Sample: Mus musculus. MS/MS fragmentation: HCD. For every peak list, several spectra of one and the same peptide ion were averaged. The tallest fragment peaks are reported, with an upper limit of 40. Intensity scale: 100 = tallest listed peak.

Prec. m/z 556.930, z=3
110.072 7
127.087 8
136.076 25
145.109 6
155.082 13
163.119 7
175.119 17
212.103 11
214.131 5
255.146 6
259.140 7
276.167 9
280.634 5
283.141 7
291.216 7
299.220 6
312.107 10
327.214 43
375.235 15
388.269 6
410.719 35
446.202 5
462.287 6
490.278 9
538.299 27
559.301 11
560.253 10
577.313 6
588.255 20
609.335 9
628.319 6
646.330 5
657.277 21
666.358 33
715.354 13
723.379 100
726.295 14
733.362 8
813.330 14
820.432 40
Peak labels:
* 127.087 = internal-PG-CO
* 136.076 = immonium Y
* 145.109 = whole tag
* 155.082 = internal-PG
* 175.119 = y1
* 212.103 = internal-PGG
* 259.140 = y2-NH3
* 276.167 = y2
* 283.141 = internal-PGGA
* 312.107 = b1
* 327.214 = b2-H3PO4
* 375.235 = y3
* 410.719 = y8++
* 446.202 = internal-PGGAY
* 490.278 = b3-H3PO4
* 538.299 = y4
* 577.313 = b4-H3PO4
* 588.255 = b3
* 609.335 = y5
* 657.277 = b4-H2O
* 666.358 = y6
* 723.379 = y7
* 820.432 = y8
Candidate: [+144.1021]-S[+79.9663]LYSSSPGGAYVTR (confidence 0.99)
Calculated mass: 1667.7678 Da | Matched intensity: 78% | Cleavages seen: 10 of 13 | Protein match: Vimentin (Vim, P20152) | Location: 51-64 | Residues the ladder does not order: L2-Y3